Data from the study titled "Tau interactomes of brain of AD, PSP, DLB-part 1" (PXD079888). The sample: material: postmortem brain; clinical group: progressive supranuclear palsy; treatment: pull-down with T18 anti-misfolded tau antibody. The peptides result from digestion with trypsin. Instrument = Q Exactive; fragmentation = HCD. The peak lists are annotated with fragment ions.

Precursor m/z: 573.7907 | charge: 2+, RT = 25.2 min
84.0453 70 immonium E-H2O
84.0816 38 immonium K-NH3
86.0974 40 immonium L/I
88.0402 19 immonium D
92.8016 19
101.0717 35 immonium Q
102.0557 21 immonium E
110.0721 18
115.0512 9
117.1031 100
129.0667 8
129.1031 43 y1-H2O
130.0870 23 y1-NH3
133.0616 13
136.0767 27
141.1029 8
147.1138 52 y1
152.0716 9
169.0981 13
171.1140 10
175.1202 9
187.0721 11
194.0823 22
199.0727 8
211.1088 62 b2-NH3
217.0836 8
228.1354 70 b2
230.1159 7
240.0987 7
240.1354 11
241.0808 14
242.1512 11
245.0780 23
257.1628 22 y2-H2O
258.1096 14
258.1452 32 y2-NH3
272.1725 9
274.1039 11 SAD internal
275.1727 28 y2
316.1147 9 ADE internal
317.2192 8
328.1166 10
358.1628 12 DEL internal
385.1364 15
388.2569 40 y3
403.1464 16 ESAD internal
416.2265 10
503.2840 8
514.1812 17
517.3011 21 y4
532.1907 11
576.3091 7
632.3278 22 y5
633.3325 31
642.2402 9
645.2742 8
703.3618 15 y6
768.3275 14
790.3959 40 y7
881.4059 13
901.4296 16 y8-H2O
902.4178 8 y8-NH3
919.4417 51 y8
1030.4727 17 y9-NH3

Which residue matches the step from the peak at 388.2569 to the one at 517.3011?
They sit 129.0442 apart, and that matches glutamate (E) (residue mass 129.0426).

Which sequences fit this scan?
VQESADELQK 99%

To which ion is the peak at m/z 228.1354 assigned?
mz=228.1354; ion=b2; description=the first 2 residues (VQ), charge 1+